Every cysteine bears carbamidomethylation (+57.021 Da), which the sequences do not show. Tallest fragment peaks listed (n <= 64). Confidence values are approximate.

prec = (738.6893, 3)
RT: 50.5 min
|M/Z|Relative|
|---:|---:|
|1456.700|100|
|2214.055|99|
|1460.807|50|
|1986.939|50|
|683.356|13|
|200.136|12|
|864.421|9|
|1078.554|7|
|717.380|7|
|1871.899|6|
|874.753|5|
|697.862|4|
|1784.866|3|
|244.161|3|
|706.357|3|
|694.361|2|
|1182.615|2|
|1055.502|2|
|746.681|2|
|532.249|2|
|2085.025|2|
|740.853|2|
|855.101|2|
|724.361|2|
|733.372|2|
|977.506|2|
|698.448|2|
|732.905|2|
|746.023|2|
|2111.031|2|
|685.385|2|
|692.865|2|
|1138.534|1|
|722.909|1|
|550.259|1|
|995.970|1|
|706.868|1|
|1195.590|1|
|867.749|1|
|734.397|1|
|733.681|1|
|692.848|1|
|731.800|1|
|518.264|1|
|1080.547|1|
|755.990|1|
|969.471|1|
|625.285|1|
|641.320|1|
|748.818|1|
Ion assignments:
m/z 244.161: y2
m/z 1182.615: y11
m/z 864.421: y16++
m/z 1784.866: y17
m/z 1871.899: y18
m/z 1986.939: y19
m/z 1078.554: y10-NH3
m/z 683.356: y13-NH3++
m/z 200.136: a2
m/z 2214.055: parent
Possible peptides:
#1 NIDSGSEESISESGHQLSLPK, probability 90%
Modified residues: none | Molecular formula: C91H148N26O38 | Share of listed intensity explained: 48% | Bond coverage: 6 of 20 | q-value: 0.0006 | Precursor neutral mass: 2213.046 Da | Stretches of unproven order: N1-I2, S6-I10, S11-L19, P20-K21

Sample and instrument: The specimen is from Cuniculiplasma divulgatum. The sample: strain: S5 (JCM 30642T); material: cells; medium: modified DSMZ medium 88. Enzymatic digestion was performed using trypsin.